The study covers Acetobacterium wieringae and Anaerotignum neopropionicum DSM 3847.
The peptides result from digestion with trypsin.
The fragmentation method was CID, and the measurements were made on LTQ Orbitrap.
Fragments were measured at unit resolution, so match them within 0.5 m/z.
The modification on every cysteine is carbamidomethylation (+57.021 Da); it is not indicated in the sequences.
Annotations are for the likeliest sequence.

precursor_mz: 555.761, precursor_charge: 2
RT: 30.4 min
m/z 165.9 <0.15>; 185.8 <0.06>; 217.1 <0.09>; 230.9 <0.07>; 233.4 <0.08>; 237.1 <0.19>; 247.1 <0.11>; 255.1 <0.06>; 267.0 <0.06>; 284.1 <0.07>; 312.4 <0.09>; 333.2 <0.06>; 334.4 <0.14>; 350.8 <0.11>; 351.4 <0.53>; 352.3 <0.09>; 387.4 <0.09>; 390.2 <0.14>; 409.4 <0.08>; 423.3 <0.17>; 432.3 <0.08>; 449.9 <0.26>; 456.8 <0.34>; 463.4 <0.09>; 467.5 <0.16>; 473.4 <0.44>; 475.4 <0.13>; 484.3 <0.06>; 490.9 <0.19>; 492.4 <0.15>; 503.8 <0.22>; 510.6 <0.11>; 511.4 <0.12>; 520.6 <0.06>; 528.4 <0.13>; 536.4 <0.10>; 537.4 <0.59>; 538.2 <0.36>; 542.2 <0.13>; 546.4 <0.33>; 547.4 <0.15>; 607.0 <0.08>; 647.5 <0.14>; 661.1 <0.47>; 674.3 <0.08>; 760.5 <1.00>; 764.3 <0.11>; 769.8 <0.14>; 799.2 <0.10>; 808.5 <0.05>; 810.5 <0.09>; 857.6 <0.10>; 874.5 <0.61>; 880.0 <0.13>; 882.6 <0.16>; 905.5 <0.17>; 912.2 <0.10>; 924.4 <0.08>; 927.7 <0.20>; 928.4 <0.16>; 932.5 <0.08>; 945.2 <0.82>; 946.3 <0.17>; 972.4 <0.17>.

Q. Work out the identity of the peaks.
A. 165.9 -> y1 +F | 237.1 -> y2 +A | 351.4 -> y3 +N | 449.9 -> y4 +V | 661.1 -> b6 | 760.5 -> b7 +V | 874.5 -> b8 +N | 945.2 -> b9 +A | 333.2 -> y3-H2O | 432.3 -> y4-H2O | 546.4 -> parent-H2O++ | 352.3 -> y3 M+1 | 946.3 -> b9 M+1

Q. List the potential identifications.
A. IVDM(+15.99)DAVNAF
Chance of being right: 0.99
Next best: nothing close

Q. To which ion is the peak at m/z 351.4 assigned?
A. Ion: y3. m/z: 351.4. Corresponds to the last 3 residues (NAF), charge 1+.

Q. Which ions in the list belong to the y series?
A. y1, y2, y3 and y4.